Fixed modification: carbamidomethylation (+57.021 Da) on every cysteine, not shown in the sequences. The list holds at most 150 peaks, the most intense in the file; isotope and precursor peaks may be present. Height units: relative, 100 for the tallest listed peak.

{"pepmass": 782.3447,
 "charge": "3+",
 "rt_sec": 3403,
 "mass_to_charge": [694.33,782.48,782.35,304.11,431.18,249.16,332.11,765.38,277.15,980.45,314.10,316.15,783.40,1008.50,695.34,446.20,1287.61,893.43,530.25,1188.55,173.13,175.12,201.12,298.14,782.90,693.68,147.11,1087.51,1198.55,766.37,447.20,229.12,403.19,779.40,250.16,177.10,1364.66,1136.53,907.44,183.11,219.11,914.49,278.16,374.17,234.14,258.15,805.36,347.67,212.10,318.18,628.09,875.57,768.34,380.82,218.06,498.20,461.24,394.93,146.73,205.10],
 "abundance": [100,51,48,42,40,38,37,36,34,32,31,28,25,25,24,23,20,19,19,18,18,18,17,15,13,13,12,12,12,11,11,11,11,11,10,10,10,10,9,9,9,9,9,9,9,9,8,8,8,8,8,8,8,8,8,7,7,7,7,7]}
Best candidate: DSEVVLCGGTESMSQAPYCVR (probable)
Modifications: only the fixed ones
Calculated mass: 2344.0134 Da
Share of listed intensity explained: 50%
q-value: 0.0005
From protein: 3-ketoacyl-CoA thiolase, mitochondrial (ACAA2, Q3T0R7)
Residues: 110-130
Taxon: Bos taurus
Order not shown by the fragments: D1-E3, L6-E11, S12-M13, P17-V20
Interpreted peaks: 175.12: y1, 201.12: internal EV-CO, 218.06: internal CG, 229.12: internal EV, 298.14: internal SEV-H2O, 304.11: a3, 314.10: b3-H2O, 316.15: internal SEV, 332.11: b3, 347.67: y5^2+, 431.18: b4, 530.25: b5, 694.33: y5, 695.34: y5 13C, 765.38: y6, 782.35: p^3+, 893.43: y7, 980.45: y8, 1198.55: y10

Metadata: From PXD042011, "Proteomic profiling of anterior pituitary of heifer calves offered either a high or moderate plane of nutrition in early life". Organism: Bos taurus. Sample conditions: material: anterior pituitary; treatment: high plane of nutrition; time: 21 weeks of age. The proteins were cleaved with trypsin. Mass spectrometer Q Exactive HF, fragmentation HCD.